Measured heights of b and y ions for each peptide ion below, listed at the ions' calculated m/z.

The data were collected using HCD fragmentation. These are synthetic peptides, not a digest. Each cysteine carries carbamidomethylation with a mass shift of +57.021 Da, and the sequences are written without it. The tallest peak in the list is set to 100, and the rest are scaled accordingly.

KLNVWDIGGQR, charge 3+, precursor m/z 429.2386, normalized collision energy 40
175.119	32	y(1)+
242.186	3	b(2)+
303.178	4	y(2)+
321.192	2	b(5)++
356.229	7	b(3)+
360.199	15	y(3)+
417.220	100	y(4)+
455.298	13	b(4)+
530.305	23	y(5)+
641.377	2	b(5)+
645.331	14	y(6)+
756.404	13	b(6)+

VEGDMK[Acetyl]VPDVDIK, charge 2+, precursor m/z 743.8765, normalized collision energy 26
147.113	4	y(1)+
229.118	17	b(2)+
260.197	9	y(2)+
286.140	3	b(3)+
375.224	6	y(3)+
401.167	8	b(4)+
474.292	7	y(4)+
478.277	2	y(8)++
532.207	4	b(5)+
543.797	6	y(9)++
589.319	2	y(5)+
629.821	3	y(11)++
686.372	100	y(6)+
694.342	5	y(12)++
702.313	20	b(6)+
785.440	38	y(7)+
801.381	18	b(7)+
955.546	22	y(8)+
1086.586	9	y(9)+
1112.529	2	b(10)+
1201.613	4	y(10)+
1227.556	1	b(11)+
1258.635	23	y(11)+
1387.677	2	y(12)+

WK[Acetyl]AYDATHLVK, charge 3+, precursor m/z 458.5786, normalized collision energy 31
147.113	60	y(1)+
246.181	25	y(2)+
248.666	30	y(4)++
299.190	18	y(5)++
334.708	19	y(6)++
357.192	50	b(2)+
359.265	32	y(3)+
392.222	13	y(7)++
428.229	30	b(3)+
473.753	30	y(8)++
496.324	50	y(4)+
508.235	24	b(8)++
509.272	26	y(9)++
564.777	7	b(9)++
591.293	12	b(4)+
594.325	24	y(10)++
597.372	38	y(5)+
614.311	3	b(10)++
668.409	43	y(6)+
706.320	14	b(5)+
783.436	100	y(7)+
946.499	58	y(8)+
1017.536	20	y(9)+

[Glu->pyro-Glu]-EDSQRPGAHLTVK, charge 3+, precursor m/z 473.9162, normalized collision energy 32
147.113	53	y(1)+
227.066	14	b(2)+
246.181	18	y(2)+
299.190	29	y(5)++
299.633	14	b(5)++
314.098	5	b(3)+
334.708	5	y(6)++
347.229	22	y(3)+
376.670	4	b(7)++
411.745	24	y(8)++
442.157	3	b(4)+
460.313	33	y(4)+
480.718	100	b(9)++
489.796	29	y(9)++
537.260	32	b(10)++
553.825	13	y(10)++
587.784	55	b(11)++
597.341	26	y(11)++
598.258	31	b(5)+
637.318	10	b(12)++
668.409	2	y(6)+
725.430	7	y(7)+
752.332	19	b(7)+
822.483	13	y(8)+
823.369	55	b(8)+
960.428	17	b(9)+

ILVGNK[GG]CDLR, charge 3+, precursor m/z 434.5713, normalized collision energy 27
175.119	10	y(1)+
227.175	32	b(2)+
288.203	59	y(2)+
326.244	1	b(3)+
403.230	9	y(3)+
460.224	28	y(6)++
488.735	43	y(7)++
538.269	100	y(8)++
563.261	40	y(4)+
594.811	24	y(9)++
805.398	12	y(5)+
919.441	8	y(6)+
976.463	43	y(7)+
1075.531	2	y(8)+

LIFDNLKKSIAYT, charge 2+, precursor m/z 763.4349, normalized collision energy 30
120.066	10	y(1)+
227.175	100	b(2)+
283.129	54	y(2)+
354.166	4	y(3)+
374.244	7	b(3)+
486.797	2	b(8)++
489.271	9	b(4)+
519.303	8	y(9)++
530.313	5	b(9)++
576.817	27	y(10)++
586.856	3	b(10)++
603.314	12	b(5)+
622.374	9	b(11)++
650.351	66	y(11)++
682.377	17	y(6)+
703.906	13	b(12)++
706.893	15	y(12)++
716.398	10	b(6)+
810.472	17	y(7)+
844.493	3	b(7)+
923.556	6	y(8)+
972.588	6	b(8)+
1037.599	8	y(9)+
1059.620	6	b(9)+
1152.626	14	y(10)+
1172.704	7	b(10)+
1243.741	14	b(11)+
1299.694	25	y(11)+

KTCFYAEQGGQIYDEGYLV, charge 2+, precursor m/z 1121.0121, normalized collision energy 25
231.170	33	y(2)+
390.181	5	b(3)+
394.234	8	y(3)+
451.255	7	y(4)+
537.249	11	b(4)+
580.298	12	y(5)+
635.780	8	b(11)++
692.322	8	b(12)++
695.325	13	y(6)+
700.312	30	b(5)+
771.349	32	b(6)+
773.853	12	b(13)++
831.367	22	b(14)++
858.388	27	y(7)+
895.888	24	b(15)++
900.392	32	b(7)+
924.399	86	b(16)++
971.472	8	y(8)+
1005.931	100	b(17)++
1028.451	43	b(8)+
1062.473	70	b(18)++
1085.472	19	b(9)+
1213.573	9	y(11)+
1270.552	16	b(11)+
1383.636	29	b(12)+

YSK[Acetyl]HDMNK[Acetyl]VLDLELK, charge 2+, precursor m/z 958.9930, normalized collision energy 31
147.113	52	y(1)+
260.197	100	y(2)+
389.239	32	y(3)+
421.208	19	b(3)+
502.324	70	y(4)+
544.745	36	b(8)++
558.267	34	b(4)+
594.279	37	b(9)++
617.350	59	y(5)+
673.294	65	b(5)+
708.335	42	b(11)++
730.435	55	y(6)+
748.893	54	y(12)++
804.334	18	b(6)+
833.945	31	y(13)++
877.461	18	y(14)++
918.377	19	b(7)+
999.608	9	y(8)+
1088.483	68	b(8)+
1113.651	28	y(9)+
1187.551	59	b(9)+
1244.692	28	y(10)+
1300.635	10	b(10)+
1359.719	48	y(11)+
1415.662	35	b(11)+
1496.778	21	y(12)+
1657.789	18	b(13)+

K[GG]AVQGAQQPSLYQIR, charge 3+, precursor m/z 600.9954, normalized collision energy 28
175.119	6	y(1)+
288.203	4	y(2)+
299.669	1	b(5)++
314.182	4	b(2)+
335.188	10	b(6)++
399.217	13	b(7)++
413.251	8	b(3)+
416.262	7	y(3)+
438.751	32	y(7)++
463.246	10	b(8)++
511.773	2	b(9)++
541.309	8	b(4)+
555.289	1	b(10)++
579.325	23	y(4)+
598.331	13	b(5)+
669.368	31	b(6)+
692.409	11	y(5)+
779.441	17	y(6)+
797.426	18	b(7)+
876.494	100	y(7)+
925.485	14	b(8)+
1004.552	8	y(8)+

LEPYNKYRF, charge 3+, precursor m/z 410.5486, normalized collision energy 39
166.086	5	y(1)+
243.134	21	b(2)+
307.176	3	y(4)++
322.187	26	y(2)+
364.198	5	y(5)++
445.730	6	y(6)++
485.251	54	y(3)+
494.256	5	y(7)++
613.346	47	y(4)+
727.389	100	y(5)+
890.452	83	y(6)+